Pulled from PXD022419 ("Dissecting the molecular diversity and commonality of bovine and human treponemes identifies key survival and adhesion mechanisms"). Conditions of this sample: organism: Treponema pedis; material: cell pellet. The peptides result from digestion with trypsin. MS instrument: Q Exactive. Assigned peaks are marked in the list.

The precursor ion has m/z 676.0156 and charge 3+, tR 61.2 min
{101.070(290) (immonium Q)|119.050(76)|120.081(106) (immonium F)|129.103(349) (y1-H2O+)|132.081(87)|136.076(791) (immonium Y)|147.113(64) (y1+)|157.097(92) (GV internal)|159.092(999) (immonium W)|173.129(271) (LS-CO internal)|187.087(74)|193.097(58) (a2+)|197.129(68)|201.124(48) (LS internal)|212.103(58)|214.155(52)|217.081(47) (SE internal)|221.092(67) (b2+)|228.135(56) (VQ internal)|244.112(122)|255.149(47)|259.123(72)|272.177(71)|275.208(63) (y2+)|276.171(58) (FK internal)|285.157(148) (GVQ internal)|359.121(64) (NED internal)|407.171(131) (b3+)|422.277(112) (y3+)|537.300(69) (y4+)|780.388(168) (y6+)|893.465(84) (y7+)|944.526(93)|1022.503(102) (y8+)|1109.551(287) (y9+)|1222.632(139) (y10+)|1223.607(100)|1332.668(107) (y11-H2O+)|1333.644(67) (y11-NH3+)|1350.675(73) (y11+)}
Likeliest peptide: YGWLGVQLSEINEDFKK 99%
Elemental formula: C94H140N22O28
Monoisotopic mass: 2025.0207 Da
Error: +2.1 ppm
Cleavages seen: 12 of 16
Observed mass: 2025.025 Da